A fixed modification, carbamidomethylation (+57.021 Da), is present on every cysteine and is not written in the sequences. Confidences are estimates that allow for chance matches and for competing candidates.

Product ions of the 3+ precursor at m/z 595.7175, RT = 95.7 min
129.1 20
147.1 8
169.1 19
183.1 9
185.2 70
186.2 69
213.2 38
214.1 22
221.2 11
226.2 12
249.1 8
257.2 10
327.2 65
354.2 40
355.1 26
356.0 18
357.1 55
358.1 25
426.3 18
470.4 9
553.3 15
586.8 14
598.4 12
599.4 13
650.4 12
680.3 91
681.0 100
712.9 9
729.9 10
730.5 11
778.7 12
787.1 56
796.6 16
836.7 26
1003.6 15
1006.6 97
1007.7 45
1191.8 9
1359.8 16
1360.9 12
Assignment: IVNVPAGKPIVLNIPIK
ID confidence: 99%
Also possible: none found
Mods: none | Calculated mass: 1784.1288 Da | Mass error: +1.1 ppm | Cleavages seen: 10 of 16 | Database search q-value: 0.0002 | Protein: Titin isoform X1 (ttn.2, A0AC58GHF7) | Location: 28442-28458 | Organism: Danio rerio
Peak labels:
129.1 20 y1-H2O
147.1 8 y1
169.1 19 n/a
183.1 9 n/a
185.2 70 a2
186.2 69 n/a
213.2 38 b2
214.1 22 n/a
221.2 11 n/a
226.2 12 n/a
249.1 8 n/a
257.2 10 n/a
327.2 65 b3
354.2 40 n/a
355.1 26 n/a
356.0 18 n/a
357.1 55 y3
358.1 25 n/a
426.3 18 b4
470.4 9 y4
553.3 15 n/a
586.8 14 n/a
598.4 12 n/a
599.4 13 n/a
650.4 12 n/a
680.3 91 y13^2+
681.0 100 n/a
712.9 9 n/a
729.9 10 y14^2+
730.5 11 n/a
778.7 12 n/a
787.1 56 y15^2+
796.6 16 y7
836.7 26 y16^2+
1003.6 15 n/a
1006.6 97 y9
1007.7 45 y9 M+1
1191.8 9 y11
1359.8 16 y13
1360.9 12 y13 M+1

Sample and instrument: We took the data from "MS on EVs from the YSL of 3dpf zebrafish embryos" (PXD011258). Sample organism: Danio rerio. Conditions of this sample: material: extracellular vesicles. Digestion of the proteins employed trypsin. Precursors were fragmented using HCD; instrument: LTQ Orbitrap. Expect fragment mass errors of up to 0.5 m/z.